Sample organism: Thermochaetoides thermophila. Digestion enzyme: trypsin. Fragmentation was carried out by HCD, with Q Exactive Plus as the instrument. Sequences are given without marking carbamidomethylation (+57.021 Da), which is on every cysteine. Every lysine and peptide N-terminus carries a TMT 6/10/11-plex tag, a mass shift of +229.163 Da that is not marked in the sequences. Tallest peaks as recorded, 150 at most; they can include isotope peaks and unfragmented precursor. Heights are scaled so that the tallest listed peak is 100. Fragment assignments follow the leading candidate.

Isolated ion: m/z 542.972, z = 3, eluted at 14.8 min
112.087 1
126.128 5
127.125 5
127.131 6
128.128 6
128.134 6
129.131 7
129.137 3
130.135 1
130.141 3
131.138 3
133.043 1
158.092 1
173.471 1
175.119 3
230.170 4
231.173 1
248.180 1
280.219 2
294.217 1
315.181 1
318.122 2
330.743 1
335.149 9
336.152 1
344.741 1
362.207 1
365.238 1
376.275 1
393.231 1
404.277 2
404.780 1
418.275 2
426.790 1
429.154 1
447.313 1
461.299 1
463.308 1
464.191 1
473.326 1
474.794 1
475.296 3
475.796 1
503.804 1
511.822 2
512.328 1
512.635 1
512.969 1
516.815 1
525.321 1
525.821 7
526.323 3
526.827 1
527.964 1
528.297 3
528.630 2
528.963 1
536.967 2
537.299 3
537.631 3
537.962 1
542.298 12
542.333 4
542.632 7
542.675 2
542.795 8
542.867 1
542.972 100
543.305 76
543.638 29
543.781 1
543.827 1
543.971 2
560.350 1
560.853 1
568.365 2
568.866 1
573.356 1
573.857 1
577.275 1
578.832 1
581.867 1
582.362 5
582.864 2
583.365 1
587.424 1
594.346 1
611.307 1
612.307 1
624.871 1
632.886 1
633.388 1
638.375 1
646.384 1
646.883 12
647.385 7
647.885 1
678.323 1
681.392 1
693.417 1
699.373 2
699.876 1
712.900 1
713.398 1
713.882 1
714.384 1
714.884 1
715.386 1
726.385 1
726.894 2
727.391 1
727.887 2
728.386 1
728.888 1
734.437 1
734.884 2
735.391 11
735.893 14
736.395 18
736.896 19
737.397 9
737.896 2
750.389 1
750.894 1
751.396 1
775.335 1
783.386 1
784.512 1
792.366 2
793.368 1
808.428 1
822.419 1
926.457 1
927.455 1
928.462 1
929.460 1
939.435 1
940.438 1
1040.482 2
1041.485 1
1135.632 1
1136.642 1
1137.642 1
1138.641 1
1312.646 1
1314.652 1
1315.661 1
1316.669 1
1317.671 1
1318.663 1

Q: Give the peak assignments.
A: y1+ +R 175.12; y2+ +C 335.15; y3+ +E 464.19; y4+ +L 577.28; y5+ +T 678.32; y6+ +N 792.37; y7+ +F 939.44; y8+ +T 1040.48; b1+ +K 587.42; b1++ 294.22; b2++ +T 344.74; b3++ +F 418.28; b4++ +N 475.30; b5++ +T 525.82; b6++ +L 582.36; b7++ +E 646.88; b8++ +C 726.89; y1-NH3+ 158.09; y2-NH3+ 318.12; y6-NH3+ 775.34; b5-H2O++ 516.82; b6-H2O++ 573.36; b7-NH3++ 638.38; prec-H2O+++ 536.97; prec-NH3+++ 537.30; prec+++ 542.97; R-NH3 immonium 112.09; C(cam) immonium 133.04; intact tag 230.17; reporter 126.13; reporter 127.13; reporter 127.13; reporter 128.13; reporter 128.13; reporter 129.13; reporter 129.14; reporter 130.14; reporter 130.14; reporter 131.14; intact tag isotope 231.17; y2+ isotope 336.15; b4++ isotope 475.80; b5++ isotope 526.32; b5++ 2nd isotope 526.83; prec-NH3+++ isotope 537.63; prec-NH3+++ 2nd isotope 537.96; prec+++ isotope 543.31; prec+++ 2nd isotope 543.64; prec+++ 3rd isotope 543.97; b6-H2O++ isotope 573.86; b6++ isotope 582.86; b6++ 2nd isotope 583.37; b7++ isotope 647.39; b7++ 2nd isotope 647.89; b8++ isotope 727.39; b8++ 2nd isotope 727.89; b8++ 3rd isotope 728.39; y6+ isotope 793.37; y7+ isotope 940.44; y8+ isotope 1041.49

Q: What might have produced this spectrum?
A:
1. KTFNTLECR (99%)

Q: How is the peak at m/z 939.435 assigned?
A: The peak at m/z 939.435 comes from y7+, that is, the last 7 residues (FNTLECR), charge 1+.

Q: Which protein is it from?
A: SH3b domain-containing protein (CTHT_0064900, G0SG36, Chaetomium thermophilum), residues 213 to 221.